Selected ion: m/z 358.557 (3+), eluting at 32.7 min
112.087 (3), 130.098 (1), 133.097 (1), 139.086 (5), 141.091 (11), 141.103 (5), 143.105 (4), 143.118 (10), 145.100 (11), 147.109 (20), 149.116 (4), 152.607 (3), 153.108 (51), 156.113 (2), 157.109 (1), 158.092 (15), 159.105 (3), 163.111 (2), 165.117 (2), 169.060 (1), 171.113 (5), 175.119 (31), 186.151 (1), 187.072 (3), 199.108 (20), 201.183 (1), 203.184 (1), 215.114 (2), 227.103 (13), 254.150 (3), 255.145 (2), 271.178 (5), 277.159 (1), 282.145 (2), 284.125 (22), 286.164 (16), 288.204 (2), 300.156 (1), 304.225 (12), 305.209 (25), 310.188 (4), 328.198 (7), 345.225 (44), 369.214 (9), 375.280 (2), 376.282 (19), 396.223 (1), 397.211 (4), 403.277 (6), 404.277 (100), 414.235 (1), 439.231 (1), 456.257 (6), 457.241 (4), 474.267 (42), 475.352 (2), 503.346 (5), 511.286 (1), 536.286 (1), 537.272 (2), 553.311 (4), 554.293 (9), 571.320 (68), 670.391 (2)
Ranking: {"(+304.21)-VVPEGIR": 0.99}
Elemental formula: C41[13C]7H84N13[15N]O13; Calculated mass: 1072.6547 Da; Share of listed intensity explained: 70%; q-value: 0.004; Observed mass: 1072.649 Da; Residues the ladder does not order: none
Labelled peaks:
112.087 3 Imm-R-NH3
130.098 1 n/a
133.097 1 n/a
139.086 5 n/a
141.091 11 n/a
141.103 5 n/a
143.105 4 n/a
143.118 10 internal GI-CO
145.100 11 n/a
147.109 20 n/a
149.116 4 n/a
152.607 3 n/a
153.108 51 n/a
156.113 2 n/a
157.109 1 y1-H2O+
158.092 15 y1-NH3+
159.105 3 n/a
163.111 2 n/a
165.117 2 n/a
169.060 1 internal EG-H2O
171.113 5 internal GI
175.119 31 y1+
186.151 1 n/a
187.072 3 internal EG
199.108 20 internal PE-CO
201.183 1 n/a
203.184 1 n/a
215.114 2 n/a
227.103 13 internal PE
254.150 3 n/a
255.145 2 n/a
271.178 5 y2-NH3+
277.159 1 y5-H2O++
282.145 2 internal EGI-H2O
284.125 22 internal PEG
286.164 16 y5++
288.204 2 y2+
300.156 1 internal EGI
304.225 12 n/a
305.209 25 n/a
310.188 4 n/a
328.198 7 y3-NH3+
345.225 44 y3+
369.214 9 n/a
375.280 2 n/a
376.282 19 a1+
396.223 1 n/a
397.211 4 internal PEGI
403.277 6 n/a
404.277 100 b1+
414.235 1 n/a
439.231 1 n/a
456.257 6 y4-H2O+
457.241 4 y4-NH3+
474.267 42 y4+
475.352 2 a2+
503.346 5 b2+
511.286 1 n/a
536.286 1 n/a
537.272 2 n/a
553.311 4 y5-H2O+
554.293 9 y5-NH3+
571.320 68 y5+
670.391 2 y6+

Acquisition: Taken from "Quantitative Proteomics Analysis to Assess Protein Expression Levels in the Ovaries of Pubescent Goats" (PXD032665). Origin (species): Capra hircus. The sample: strain: Anhui white goat; material: ovary; itraq mix: prepubertal and pubertal ovaries. Protease for the digest: trypsin. Tandem mass spectra were obtained on Q Exactive HF.